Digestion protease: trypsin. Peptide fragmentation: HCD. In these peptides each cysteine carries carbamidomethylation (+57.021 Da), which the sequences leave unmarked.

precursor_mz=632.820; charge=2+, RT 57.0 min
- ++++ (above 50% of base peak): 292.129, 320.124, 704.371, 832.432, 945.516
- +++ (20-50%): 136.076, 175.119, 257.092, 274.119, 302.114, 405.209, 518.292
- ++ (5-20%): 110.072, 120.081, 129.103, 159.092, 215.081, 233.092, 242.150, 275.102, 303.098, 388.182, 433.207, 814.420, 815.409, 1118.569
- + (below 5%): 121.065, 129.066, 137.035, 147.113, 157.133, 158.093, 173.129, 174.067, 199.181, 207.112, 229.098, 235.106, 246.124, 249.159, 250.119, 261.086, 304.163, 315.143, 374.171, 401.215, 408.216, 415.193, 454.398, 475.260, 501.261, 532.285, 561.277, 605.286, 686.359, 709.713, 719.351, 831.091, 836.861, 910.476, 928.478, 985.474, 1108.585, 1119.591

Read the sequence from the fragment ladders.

In neutral form, the 2+ precursor at m/z 632.820 has a mass of 1263.625 Da.

y ions in order from the C-terminus, measured from water plus a proton (19.018):
y1 175.119: +156.101 = R
y2 304.163: +129.044 = E
y3 405.209: +101.046 = T
y4 518.292: +113.083 = L/I
y5 704.371: +186.079 = W
y6 832.432: +128.061 = Q
y7 945.516: +113.084 = L/I
y8 1108.585: +163.069 = Y
Going from the last y ion to the whole peptide (MH+): 156.05 = N with the terminal +42.01

b ladder, read from the N-terminal end, beginning with a proton (1.007):
b 320.124: +319.117 = unidentified residues
b 433.207: +113.083 = L/I

For the matched peptide, [Acetyl]-NYLQWLTER, the calculated mass is 1263.625 Da. Note that the steps do not separate L from I.

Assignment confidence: 99%
Assigned peaks: 129.066 a1, 136.076 imm Y, 158.093 y1-NH3, 159.092 imm W, 175.119 y1, 242.150 internal LQ, 292.129 a2, 302.114 b2-H2O, 303.098 b2-NH3, 304.163 y2, 315.143 internal QW, 320.124 b2, 388.182 y3-NH3, 405.209 y3, 415.193 b3-H2O, 433.207 b3, 501.261 y4-NH3, 518.292 y4, 686.359 y5-H2O, 704.371 y5, 814.420 y6-H2O, 815.409 y6-NH3, 832.432 y6, 928.478 y7-NH3, 945.516 y7, 1108.585 y8